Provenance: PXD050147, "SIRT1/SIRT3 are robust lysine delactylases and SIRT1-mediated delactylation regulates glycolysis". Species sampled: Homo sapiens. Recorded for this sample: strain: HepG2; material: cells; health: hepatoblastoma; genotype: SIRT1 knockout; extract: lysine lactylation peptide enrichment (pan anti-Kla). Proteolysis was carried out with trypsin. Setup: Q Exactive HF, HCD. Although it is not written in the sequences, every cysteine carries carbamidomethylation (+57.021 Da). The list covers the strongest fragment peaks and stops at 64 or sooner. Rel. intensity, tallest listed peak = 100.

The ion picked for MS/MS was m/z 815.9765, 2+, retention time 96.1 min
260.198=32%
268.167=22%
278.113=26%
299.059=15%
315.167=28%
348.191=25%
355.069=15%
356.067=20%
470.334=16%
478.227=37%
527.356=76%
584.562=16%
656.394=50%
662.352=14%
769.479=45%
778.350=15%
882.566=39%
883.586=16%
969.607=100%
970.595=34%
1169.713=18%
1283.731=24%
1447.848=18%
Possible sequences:
* AIYNK(lac)SIIEGPIIK, probability 0.90
Chemical formula: C76H127N17O22
Calculated monoisotopic mass: 1629.9342 Da
Intensity explained: 75%
Bonds covered: 9 of 13
From protein: Structural maintenance of chromosomes flexible hinge domain-containing protein 1 (SMCHD1, A6NHR9)
Residues: 1345-1358
Stretches of unproven order: A1-Y3, P11-I12, I13-K14
Peak labels:
- 969.61: y9
- 527.36: y5
- 656.39: y6
- 769.48: y7
- 882.57: y8
- 478.23: int YNK(lac)
- 260.20: y2
- 315.17: int NK(lac)
- 278.11: int YN
- 348.19: b3
- 268.17: int GPI
- 1169.71: y10
- 470.33: y4
- 662.35: b5